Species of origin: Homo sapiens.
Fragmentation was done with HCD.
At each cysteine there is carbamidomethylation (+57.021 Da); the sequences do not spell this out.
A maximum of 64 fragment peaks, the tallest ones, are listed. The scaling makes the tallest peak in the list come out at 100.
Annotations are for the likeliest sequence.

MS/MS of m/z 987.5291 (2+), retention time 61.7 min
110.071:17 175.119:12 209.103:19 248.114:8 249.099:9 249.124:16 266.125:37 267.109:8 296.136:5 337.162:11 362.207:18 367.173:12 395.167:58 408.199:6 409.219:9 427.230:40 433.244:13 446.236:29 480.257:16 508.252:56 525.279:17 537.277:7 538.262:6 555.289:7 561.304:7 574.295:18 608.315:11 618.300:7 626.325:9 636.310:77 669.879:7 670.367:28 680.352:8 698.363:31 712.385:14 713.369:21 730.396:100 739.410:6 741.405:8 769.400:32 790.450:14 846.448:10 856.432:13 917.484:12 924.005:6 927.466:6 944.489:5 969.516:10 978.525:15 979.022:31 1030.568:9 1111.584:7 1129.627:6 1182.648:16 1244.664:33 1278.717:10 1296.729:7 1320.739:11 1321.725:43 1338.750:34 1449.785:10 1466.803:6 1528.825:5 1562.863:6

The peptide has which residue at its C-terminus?
Arginine [R].

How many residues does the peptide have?
18 residues long.

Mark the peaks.
y1 175.119
y4 446.236
y6 730.396
y8 944.489
y12 1338.750
y12++ 669.879
y13 1466.803
y14++ 790.450
b3 266.125
b4 395.167
b5 508.252
b6 636.310
b8 846.448
b9 917.484
b10 1030.568
b11 1129.627
b12 1244.664
b14 1528.825
y6-H2O 712.385
y6-NH3 713.369
y8-NH3 927.466
y10-NH3 1111.584
y12-H2O 1320.739
y12-NH3 1321.725
y13-NH3 1449.785
y14-NH3 1562.863
b3-H2O 248.114
b6-H2O 618.300
a4 367.173
a5 480.257
a6 608.315
precursor-H2O++ 978.525
precursor-NH3++ 979.022
internal-HE-H2O 249.099
internal-HE 267.109
immonium H 110.071

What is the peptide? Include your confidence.
AGHELQPLAIVDQRPSSR
ID confidence: 0.99

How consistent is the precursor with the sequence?
The computed m/z is 987.5294; the error is therefore -0.3 ppm.

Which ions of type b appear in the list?
b3, b4, b5, b6, b8, b9, b10, b11, b12 and b14.

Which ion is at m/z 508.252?
That peak, m/z 508.252, is b5: the first 5 residues (AGHEL), charge 1+.

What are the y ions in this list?
y1, y4, y6, y8, y12, y13 and y14.